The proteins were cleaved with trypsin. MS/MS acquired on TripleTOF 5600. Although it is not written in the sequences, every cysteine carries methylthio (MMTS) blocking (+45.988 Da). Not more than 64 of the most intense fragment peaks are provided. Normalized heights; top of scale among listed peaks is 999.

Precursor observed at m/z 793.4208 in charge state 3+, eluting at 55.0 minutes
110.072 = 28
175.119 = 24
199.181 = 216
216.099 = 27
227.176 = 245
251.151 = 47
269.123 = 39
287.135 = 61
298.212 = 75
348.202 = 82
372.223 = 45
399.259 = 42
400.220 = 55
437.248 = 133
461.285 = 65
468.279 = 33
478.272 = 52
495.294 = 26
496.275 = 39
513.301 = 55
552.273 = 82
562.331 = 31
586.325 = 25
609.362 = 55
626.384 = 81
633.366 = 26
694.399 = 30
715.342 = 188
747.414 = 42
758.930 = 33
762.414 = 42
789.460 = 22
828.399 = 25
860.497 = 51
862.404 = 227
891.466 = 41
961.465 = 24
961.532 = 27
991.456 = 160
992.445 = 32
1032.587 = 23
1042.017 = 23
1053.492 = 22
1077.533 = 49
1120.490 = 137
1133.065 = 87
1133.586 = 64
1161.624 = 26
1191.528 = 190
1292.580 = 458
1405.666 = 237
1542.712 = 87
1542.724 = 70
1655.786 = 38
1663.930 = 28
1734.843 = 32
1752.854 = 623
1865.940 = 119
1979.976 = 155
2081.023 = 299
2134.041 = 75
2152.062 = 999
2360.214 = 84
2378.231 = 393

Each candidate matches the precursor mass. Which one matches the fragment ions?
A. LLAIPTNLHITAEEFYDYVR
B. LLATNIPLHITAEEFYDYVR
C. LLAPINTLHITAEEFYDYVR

Which one? B, LLATNIPLHITAEEFYDYVR. Per candidate, the matched b and y ions number 21 for A, 26 for B and 21 for C.

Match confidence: 99%
Peak annotations: immonium H (110.07), y(1) (175.12), a(2) (199.18), internal TN (216.10), b(2) (227.18), internal LH (251.15), internal ATN-H2O (269.12), internal ATN (287.14), b(3) (298.21), internal PLH (348.20), b(4) (399.26), internal LATN (400.22), y(3) (437.25), internal IPLH (461.29), b(5)-H2O (495.29), b(5)-NH3 (496.28), b(5) (513.30), y(4) (552.27), internal PLHIT (562.33), b(6)-NH3 (609.36), b(6) (626.38), internal PLHITA (633.37), b(13)++ (694.40), y(5) (715.34), b(14)++ (758.93), y(13)++ (828.40), y(6) (862.40), y(7) (991.46), y(7) 13C (992.45), y(8) (1120.49), y(19)++ (1133.07), y(19)++ 13C (1133.59), y(9) (1191.53), y(10) (1292.58), y(11) (1405.67), y(12) (1542.72), y(13) (1655.79), y(14)-H2O (1734.84), y(14) (1752.85), y(15) (1865.94), y(16) (1979.98), y(17) (2081.02), y(18)-H2O (2134.04), y(18) (2152.06), prec (2378.23)